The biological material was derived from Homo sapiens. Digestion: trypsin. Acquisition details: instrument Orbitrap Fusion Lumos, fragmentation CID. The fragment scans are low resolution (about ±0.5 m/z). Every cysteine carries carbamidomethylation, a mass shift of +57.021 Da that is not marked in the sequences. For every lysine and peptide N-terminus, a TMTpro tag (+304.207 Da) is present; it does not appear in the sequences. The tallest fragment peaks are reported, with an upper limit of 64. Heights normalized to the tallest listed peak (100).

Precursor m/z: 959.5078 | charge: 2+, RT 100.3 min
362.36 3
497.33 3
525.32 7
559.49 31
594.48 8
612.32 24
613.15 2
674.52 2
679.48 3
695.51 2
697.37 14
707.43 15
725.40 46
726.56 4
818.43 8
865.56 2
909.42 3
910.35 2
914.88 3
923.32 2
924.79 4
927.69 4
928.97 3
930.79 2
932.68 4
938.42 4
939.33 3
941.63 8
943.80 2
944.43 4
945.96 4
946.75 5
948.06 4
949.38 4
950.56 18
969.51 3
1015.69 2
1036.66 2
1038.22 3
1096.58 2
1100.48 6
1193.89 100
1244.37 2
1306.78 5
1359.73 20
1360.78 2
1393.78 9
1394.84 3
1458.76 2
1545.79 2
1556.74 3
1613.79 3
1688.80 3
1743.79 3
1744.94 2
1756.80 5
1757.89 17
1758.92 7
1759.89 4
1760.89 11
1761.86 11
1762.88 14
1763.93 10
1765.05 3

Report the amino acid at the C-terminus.
R, arginine.

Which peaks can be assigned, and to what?
559.49 -> y5; 674.52 -> y6 +D; 818.43 -> y8 +GS; 949.38 -> y9 +M; 1096.58 -> y10 +F; 1193.89 -> y11 +P; 1306.78 -> y12 +I; 1393.78 -> y13 +S; 1556.74 -> y14 +Y; 362.36 -> b1 +G; 525.32 -> b2 +Y; 612.32 -> b3 +S; 725.40 -> b4 +I; 969.51 -> b6 +PF; 1100.48 -> b7 +M; 1359.73 -> b10 +GSD; 1458.76 -> b11 +V; 1545.79 -> b12 +S; 1743.79 -> b14 +VV; 594.48 -> b3-H2O; 707.43 -> b4-H2O; 497.33 -> a2; 941.63 -> a6; 697.37 -> a4 or y13++; 950.56 -> p-H2O++; 613.15 -> b3 iso1; 726.56 -> b4 iso1; 1360.78 -> b10 iso1; 1394.84 -> y13 iso1; 1744.94 -> b14 iso1

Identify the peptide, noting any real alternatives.
1. GYSIPFMGSDVSVVR (confidence 99%)

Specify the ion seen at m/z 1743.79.
Ion: b14. m/z: 1743.79. Corresponds to the first 14 residues (GYSIPFMGSDVSVV), charge 1+.

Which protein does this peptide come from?
Saccharopine dehydrogenase-like oxidoreductase (SCCPDH, Q8NBX0), residues 243 to 257.

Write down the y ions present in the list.
y5, y6, y8, y9, y10, y11, y12, y13 and y14.

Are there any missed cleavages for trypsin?
No missed sites.